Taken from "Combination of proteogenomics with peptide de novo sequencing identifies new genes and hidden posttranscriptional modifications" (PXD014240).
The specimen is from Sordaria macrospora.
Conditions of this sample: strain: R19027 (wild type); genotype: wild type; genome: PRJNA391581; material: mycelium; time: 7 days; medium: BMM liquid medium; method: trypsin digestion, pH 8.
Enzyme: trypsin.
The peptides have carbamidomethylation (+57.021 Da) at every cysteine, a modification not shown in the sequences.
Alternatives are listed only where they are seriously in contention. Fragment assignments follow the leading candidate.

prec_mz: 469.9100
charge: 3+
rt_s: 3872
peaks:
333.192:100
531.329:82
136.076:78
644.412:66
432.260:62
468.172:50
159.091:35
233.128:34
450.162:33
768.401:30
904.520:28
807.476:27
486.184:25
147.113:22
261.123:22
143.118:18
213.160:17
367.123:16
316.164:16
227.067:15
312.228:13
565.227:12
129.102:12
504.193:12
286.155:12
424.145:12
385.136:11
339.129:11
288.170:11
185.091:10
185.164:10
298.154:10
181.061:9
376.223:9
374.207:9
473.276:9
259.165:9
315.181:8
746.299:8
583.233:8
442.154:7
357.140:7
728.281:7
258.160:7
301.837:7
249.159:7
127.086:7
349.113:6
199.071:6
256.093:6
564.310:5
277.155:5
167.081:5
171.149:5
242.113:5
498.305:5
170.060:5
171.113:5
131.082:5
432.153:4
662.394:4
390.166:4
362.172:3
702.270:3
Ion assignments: 147.113 -> y1; 333.192 -> y2; 432.260 -> y3; 531.329 -> y4; 644.412 -> y5; 807.476 -> y6; 904.520 -> y7; 504.193 -> b5; 129.102 -> y1-H2O; 315.181 -> y2-H2O; 316.164 -> y2-NH3; 227.067 -> b2-H2O; 385.136 -> b4-H2O; 486.184 -> b5-H2O; 583.233 -> b6-H2O; 746.299 -> b7-H2O; 185.164 -> IV-CO internal; 213.160 -> IV internal; 233.128 -> PY-CO internal; 249.159 -> YI-CO internal; 258.160 -> VW-CO internal; 261.123 -> PY internal; 277.155 -> YI internal; 286.155 -> VW internal; 312.228 -> IVV internal; 362.172 -> TPY internal; 374.207 -> PYI internal; 376.223 -> YIV internal; 473.276 -> PYIV internal; 498.305 -> IVVW internal; 136.076 -> immonium Y; 159.091 -> immonium W
Putative IDs:
1. EDGTTPYIVVWK: 0.99
Modified residues: none; Theoretical neutral mass: 1406.7082 Da; Mass error: -0.0 ppm; Bonds covered: 7 of 11; Source protein: Translationally-controlled tumor protein homolog (SMACR_08885, A0A8S9A393); Species: Sordaria macrospora; Order not fixed by the main ion series: E1-T5